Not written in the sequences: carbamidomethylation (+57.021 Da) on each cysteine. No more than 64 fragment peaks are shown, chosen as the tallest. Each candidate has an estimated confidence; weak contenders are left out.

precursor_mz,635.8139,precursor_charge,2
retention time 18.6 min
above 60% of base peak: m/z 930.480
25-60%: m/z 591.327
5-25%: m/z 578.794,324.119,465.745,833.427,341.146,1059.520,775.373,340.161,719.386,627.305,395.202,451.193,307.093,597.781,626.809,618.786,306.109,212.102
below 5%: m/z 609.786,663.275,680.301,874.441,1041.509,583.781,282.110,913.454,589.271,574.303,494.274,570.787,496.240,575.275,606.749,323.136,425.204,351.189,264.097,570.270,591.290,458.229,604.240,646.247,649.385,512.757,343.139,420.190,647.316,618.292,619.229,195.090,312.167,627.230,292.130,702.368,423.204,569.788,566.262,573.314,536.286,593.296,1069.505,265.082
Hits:
- NPEPNQPVYGR [confident]
Mods: none
Theoretical neutral mass: 1269.6102 Da
Mass error: +2.4 ppm
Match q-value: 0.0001
Observed mass: 1269.613 Da
Fragment ions: 395.202 -> y3, 494.274 -> y4, 591.327 -> y5, 719.386 -> y6, 833.427 -> y7, 930.480 -> y8, 465.745 -> y8^2, 1059.520 -> y9, 578.794 -> y10^2, 212.102 -> b2, 341.146 -> b3, 680.301 -> b6, 574.303 -> y5-17, 913.454 -> y8-17, 1041.509 -> y9-18, 569.788 -> y10-18^2, 323.136 -> b3-18, 324.119 -> b3-17, 420.190 -> b4-18, 663.275 -> b6-17, 626.809 -> parent-18^2, 627.305 -> parent-17^2, 340.161 -> PNQ internal, 536.286 -> PNQPV internal, 566.262 -> PEPNQ internal

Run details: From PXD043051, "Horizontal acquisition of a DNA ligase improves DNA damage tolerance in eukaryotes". This one is from Adineta vaga. The sample: material: whole animal soluble protein extract. The peptides come from proteins digested with trypsin. Data acquired on timsTOF Pro.